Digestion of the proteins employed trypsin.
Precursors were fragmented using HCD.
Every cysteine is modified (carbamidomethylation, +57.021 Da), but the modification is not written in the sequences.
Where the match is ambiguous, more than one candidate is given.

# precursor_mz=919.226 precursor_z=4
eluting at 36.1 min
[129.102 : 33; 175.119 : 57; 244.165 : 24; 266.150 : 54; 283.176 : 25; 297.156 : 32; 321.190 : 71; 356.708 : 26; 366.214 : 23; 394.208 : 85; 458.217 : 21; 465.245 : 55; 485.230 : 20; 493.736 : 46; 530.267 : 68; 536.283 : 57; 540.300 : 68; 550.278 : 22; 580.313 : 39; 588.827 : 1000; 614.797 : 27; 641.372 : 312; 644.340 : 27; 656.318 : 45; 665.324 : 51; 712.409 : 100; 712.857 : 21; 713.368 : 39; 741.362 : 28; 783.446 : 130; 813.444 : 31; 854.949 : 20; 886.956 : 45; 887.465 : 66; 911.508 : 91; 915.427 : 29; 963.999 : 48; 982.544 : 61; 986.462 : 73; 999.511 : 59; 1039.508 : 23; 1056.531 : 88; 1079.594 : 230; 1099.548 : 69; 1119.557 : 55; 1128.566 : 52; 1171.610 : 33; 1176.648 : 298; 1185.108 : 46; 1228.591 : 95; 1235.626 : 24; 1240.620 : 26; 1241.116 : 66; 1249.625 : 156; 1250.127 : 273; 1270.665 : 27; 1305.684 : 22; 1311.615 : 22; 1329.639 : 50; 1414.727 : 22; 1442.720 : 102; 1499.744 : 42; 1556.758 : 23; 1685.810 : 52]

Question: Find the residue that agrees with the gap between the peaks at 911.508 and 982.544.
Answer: The gap equals 71.036 and corresponds to alanine (A), which has a residue mass of 71.037.

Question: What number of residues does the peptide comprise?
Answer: Its length is 37 residues.

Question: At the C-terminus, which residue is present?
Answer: Arginine (R).

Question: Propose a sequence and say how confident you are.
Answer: ASQSRPNSSALETLGGEKLANGSLEPPAQAAPGPSKR 0.99

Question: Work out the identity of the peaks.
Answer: y1+ 175.119; internal PPA 266.150; internal PAQ 297.156; y6++ 321.190; y7++ 356.708; internal PPAQ 394.208; b9++ 458.217; internal PPAQA 465.245; b10++ 493.736; b5+ 530.267; internal PPAQAA 536.283; y11++ 540.300; b11++ 550.278; y12-NH3++ 580.313; y12++ 588.827; b12++ 614.797; y6+ 641.372; y13-H2O++ 644.340; b13-H2O++ 656.318; b13++ 665.324; y7+ 712.409; b14-H2O++ 712.857; a7+ 713.368; b7+ 741.362; y8+ 783.446; y9+ 911.508; b9+ 915.427; b19++ 963.999; y10+ 982.544; b10+ 986.462; b20++ 999.511; b21++ 1056.531; y11+ 1079.594; b11+ 1099.548; b23-H2O++ 1119.557; b23++ 1128.566; y12+ 1176.648; b24++ 1185.108; b12+ 1228.591; b25-H2O++ 1240.620; b25-NH3++ 1241.116; b25++ 1249.625; b25++ isotope 1250.127; y13+ 1305.684; b13+ 1329.639; a14+ 1414.727; b14+ 1442.720; b15+ 1499.744; b16+ 1556.758; b17+ 1685.810

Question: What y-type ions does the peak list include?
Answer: y1, y6, y7, y8, y9, y10, y11, y12 and y13.